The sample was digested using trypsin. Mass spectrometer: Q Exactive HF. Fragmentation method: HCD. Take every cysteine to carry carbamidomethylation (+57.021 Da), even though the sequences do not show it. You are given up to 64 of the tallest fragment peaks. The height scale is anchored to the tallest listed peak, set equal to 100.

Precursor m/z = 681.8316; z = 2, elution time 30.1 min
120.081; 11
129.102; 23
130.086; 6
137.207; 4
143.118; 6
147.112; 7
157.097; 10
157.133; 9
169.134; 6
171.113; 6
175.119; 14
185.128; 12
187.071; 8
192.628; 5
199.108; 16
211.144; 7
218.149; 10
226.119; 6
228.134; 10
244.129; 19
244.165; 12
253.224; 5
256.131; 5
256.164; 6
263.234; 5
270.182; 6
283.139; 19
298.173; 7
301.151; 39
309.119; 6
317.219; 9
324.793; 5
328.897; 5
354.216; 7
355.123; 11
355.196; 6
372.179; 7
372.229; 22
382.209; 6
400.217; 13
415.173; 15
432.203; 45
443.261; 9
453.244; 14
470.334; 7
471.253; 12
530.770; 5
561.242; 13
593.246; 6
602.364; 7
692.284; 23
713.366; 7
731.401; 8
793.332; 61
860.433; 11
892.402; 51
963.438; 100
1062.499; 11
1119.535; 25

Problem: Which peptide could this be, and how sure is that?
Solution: SGVGVAVTMEPCR
Certainty: 99%

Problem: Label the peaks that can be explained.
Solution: 129.102 = internal GV-CO, 143.118 = internal VA-CO, 157.097 = internal GV, 171.113 = internal VA, 175.119 = y1, 226.119 = b3-H2O, 228.134 = internal GVA, 244.129 = b3, 256.164 = internal VGV, 270.182 = internal VAV, 283.139 = b4-H2O, 301.151 = b4, 382.209 = b5-H2O, 400.217 = b5, 415.173 = y3-NH3, 432.203 = y3, 443.261 = a6, 453.244 = b6-H2O, 471.253 = b6, 561.242 = y4, 692.284 = y5, 793.332 = y6, 892.402 = y7, 963.438 = y8, 1062.499 = y9, 1119.535 = y10

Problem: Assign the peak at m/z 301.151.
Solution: At m/z 301.151 the ion is b4, which denotes the first 4 residues (SGVG), charge 1+.